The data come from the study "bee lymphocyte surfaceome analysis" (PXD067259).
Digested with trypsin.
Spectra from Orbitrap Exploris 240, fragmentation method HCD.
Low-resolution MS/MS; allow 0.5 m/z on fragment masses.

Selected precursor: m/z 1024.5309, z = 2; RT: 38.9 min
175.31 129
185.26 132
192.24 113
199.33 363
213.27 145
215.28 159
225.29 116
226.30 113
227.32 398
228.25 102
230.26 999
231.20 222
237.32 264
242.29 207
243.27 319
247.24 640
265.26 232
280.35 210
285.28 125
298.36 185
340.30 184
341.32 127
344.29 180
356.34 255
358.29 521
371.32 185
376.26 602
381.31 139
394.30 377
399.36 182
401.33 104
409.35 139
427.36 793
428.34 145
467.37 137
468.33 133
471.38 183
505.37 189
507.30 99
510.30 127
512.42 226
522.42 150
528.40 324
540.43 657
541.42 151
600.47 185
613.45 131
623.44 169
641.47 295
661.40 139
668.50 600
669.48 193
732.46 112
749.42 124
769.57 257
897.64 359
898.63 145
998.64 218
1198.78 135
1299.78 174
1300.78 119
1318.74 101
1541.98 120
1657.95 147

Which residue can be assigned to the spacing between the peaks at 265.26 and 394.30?
Gap 129.04: glutamate (E), residue mass 129.04.

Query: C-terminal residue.
Asparagine, symbol N.

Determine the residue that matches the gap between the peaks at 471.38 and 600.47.
Observed difference: 129.09. Matching residue: glutamate (E). Residue mass: 129.04.

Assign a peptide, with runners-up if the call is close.
1) YTELGNATSITPSIELKPN	99%

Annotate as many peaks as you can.
y(2)-17 (213.27); y(2) (230.26); a(2) (237.32); b(2)-18 (247.24); b(2) (265.26); y(3)-18 (340.30); y(3) (358.29); b(3)-18 (376.26); b(3) (394.30); y(4) (471.38); b(4) (507.30); y(5) (600.47); b(6)-17 (661.40); b(7)-17 (732.46); b(7) (749.42); y(8) (897.64); y(8) 13C (898.63); y(9) (998.64); y(11) (1198.78); y(12) (1299.78); y(12) 13C (1300.78); b(13)-17 (1318.74); y(15) (1541.98)